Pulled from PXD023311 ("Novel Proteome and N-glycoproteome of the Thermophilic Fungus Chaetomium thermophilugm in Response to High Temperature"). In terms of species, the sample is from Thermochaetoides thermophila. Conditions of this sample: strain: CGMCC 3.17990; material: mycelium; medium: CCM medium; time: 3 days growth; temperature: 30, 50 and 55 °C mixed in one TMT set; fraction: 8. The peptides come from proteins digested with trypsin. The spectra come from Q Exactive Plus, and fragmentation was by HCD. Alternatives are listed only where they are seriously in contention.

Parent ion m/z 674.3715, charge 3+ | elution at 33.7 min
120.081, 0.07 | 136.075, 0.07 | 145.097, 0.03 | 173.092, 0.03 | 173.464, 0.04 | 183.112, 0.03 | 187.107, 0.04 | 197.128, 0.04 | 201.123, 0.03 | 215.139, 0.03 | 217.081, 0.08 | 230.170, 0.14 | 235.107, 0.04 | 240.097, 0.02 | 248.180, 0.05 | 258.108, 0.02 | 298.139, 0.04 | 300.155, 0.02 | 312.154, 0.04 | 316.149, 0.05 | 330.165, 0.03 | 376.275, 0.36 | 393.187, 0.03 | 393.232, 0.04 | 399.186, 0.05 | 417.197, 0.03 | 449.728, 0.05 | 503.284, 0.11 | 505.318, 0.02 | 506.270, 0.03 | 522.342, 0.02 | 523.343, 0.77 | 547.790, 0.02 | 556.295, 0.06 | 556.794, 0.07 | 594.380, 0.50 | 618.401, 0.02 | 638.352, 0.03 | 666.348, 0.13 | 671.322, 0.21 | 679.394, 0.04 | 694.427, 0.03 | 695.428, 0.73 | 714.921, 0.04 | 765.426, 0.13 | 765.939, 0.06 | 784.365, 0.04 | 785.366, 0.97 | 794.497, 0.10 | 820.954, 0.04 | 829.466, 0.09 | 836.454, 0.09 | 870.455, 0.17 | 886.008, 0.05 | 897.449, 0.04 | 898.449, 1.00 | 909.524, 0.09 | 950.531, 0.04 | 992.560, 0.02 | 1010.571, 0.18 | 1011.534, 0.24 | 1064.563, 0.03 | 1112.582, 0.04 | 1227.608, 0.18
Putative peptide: [+229.1629]-YYDNIITDVTAFK[+229.1629]
Certainty: 0.99
Competing matches: none close
Modifications: a TMT 6/10/11-plex tag on the N-terminus and a TMT 6/10/11-plex tag on K13; Monoisotopic mass: 2020.0923 Da; Precursor mass error: +0.2 ppm; Share of listed intensity explained: 81%; Cleavages seen: 12 of 12; Taxon: Chaetomium thermophilum; Neutral mass: 2020.093 Da; Residues whose order the peaks leave open: none
Assignments:
y1 376.275
y2 523.343
y3 594.380
y4 695.428
y5 794.497
y6 909.524
y7 1010.571
b1 393.232
b2 556.295
b3 671.322
b4 785.366
b5 898.449
b6 1011.534
b7 1112.582
b8 1227.608
y7-H2O 992.560
a5 870.455
internal TA-CO 145.097
internal TA 173.092
internal VT-H2O 183.112
internal IT-H2O 197.128
internal VT 201.123
internal IT 215.139
internal TD 217.081
internal TDV-H2O 298.139
internal ITD-H2O 312.154
internal TDV 316.149
internal ITD 330.165
internal TDVT 417.197
imm(F) 120.081
imm(Y) 136.075
intact tag 230.170